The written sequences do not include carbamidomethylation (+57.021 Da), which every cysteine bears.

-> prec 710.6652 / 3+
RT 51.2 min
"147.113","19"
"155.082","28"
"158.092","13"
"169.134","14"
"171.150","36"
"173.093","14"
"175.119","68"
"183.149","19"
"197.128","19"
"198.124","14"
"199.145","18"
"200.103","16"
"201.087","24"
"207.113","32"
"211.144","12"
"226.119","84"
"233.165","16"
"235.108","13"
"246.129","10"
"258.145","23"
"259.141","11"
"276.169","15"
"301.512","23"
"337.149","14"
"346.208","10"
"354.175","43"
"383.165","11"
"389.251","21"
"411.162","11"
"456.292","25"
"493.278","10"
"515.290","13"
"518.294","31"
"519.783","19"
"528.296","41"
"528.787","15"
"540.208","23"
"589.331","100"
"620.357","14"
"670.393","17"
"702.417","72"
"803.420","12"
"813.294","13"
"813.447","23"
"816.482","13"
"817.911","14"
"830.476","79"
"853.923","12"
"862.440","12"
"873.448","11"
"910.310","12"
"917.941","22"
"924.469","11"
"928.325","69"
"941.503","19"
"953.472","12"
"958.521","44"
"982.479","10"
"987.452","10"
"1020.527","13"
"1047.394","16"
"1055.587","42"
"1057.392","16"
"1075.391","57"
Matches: {"TDGHESADDFPQQLAELTR": "almost certain, 99%"}
Elemental formula: C89H136N26O35
Calculated monoisotopic mass: 2128.9661 Da
Share of listed intensity explained: 63%
Bonds covered: 13 of 18
Precursor neutral mass: 2128.974 Da
Order taken from the database: T1-H4, S6-D8
Fragment assignments: 175.119 [y1 +R], 276.169 [y2 +T], 389.251 [y3 +L], 518.294 [y4 +E], 589.331 [y5 +A], 702.417 [y6 +L], 830.476 [y7 +Q], 958.521 [y8 +Q], 1055.587 [y9 +P], 528.296 [y9^2+], 411.162 [b4], 540.208 [b5 +E], 813.294 [b8 +SAD], 928.325 [b9 +D], 1075.391 [b10 +F], 158.092 [y1-NH3], 259.141 [y2-NH3], 813.447 [y7-NH3], 941.503 [y8-NH3], 519.783 [y9-NH3^2+], 910.310 [b9-H2O], 1057.392 [b10-H2O], 383.165 [a4], 173.093 [internal-AE-CO], 198.124 [internal-PQ-CO], 201.087 [internal-AE], 226.119 [internal-PQ], 354.175 [internal-PQQ]

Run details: In terms of species, the sample is from Streptomyces peucetius subsp. caesius. The sample was digested using trypsin. Acquired on Q Exactive HF with HCD.